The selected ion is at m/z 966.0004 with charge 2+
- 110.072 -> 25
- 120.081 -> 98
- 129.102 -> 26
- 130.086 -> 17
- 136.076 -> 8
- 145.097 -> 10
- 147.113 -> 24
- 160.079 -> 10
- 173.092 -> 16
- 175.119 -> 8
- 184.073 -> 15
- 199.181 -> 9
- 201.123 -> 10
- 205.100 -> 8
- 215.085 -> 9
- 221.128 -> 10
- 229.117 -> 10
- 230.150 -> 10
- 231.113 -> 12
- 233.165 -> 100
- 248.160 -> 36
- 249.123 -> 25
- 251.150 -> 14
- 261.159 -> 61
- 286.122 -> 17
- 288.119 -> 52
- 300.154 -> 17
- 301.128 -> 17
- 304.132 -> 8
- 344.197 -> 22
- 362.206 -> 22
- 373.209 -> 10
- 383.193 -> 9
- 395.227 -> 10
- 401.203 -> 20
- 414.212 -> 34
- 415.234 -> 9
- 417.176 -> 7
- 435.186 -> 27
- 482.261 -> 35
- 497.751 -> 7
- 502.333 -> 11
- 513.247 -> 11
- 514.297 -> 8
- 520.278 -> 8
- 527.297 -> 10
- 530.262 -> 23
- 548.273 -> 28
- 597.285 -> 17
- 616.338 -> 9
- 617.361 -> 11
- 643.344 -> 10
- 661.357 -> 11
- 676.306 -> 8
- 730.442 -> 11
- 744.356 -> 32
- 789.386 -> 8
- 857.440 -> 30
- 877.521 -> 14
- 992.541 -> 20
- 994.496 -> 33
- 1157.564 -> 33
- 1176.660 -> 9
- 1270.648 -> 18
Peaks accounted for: {"233.165": "a2", "120.081": "immonium F", "261.159": "b2", "288.119": "internal TAD", "248.160": "y2", "482.261": "y4", "414.212": "internal IYH", "1157.564": "y9", "994.496": "y8", "744.356": "y6", "857.440": "y7", "548.273": "b5", "435.186": "internal FTAD", "129.102": "y1-H2O", "249.123": "internal FT", "110.072": "immonium H", "147.113": "y1", "530.262": "b5-H2O", "344.197": "b3-H2O", "362.206": "b3", "401.203": "internal TADI", "1270.648": "y10", "301.128": "internal YH", "300.154": "internal ADI", "597.285": "y5", "130.086": "y1-NH3", "173.092": "internal TA", "251.150": "internal HL", "231.113": "internal FT-H2O", "661.357": "b6", "513.247": "internal HLFD", "230.150": "y2-H2O", "201.123": "internal DI-CO", "527.297": "internal IIYH", "221.128": "internal FT-CO", "145.097": "internal TA-CO", "395.227": "y3", "229.117": "internal DI", "643.344": "b6-H2O", "415.234": "b4-H2O", "520.278": "a5", "136.076": "immonium Y", "497.751": "y8²⁺"}
Call: IFTADIIYHLFDSFTK (almost certain)
Elemental formula: C94H135N19O25
Precursor error: -0.7 ppm
Explained intensity: 83%
Backbone bonds with an ion: 13 of 15
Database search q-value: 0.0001
Protein: Eukaryotic translation initiation factor 5B (NCU05270, Q7S829)
Location: 934-949
Taxon: Neurospora crassa
Order not fixed by the main ion series: I1-F2, A4-D5

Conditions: Sampled organism(s): Neurospora crassa. Sample details: strain: FGSC 2489; genotype: wild type; medium: Vogel's salts, pre-grown on 2% sucrose; treatment: glucomannodextrins; dose: 2 mM; time: 2 minute. Enzyme: trypsin. Mass spectrometer used: Q Exactive.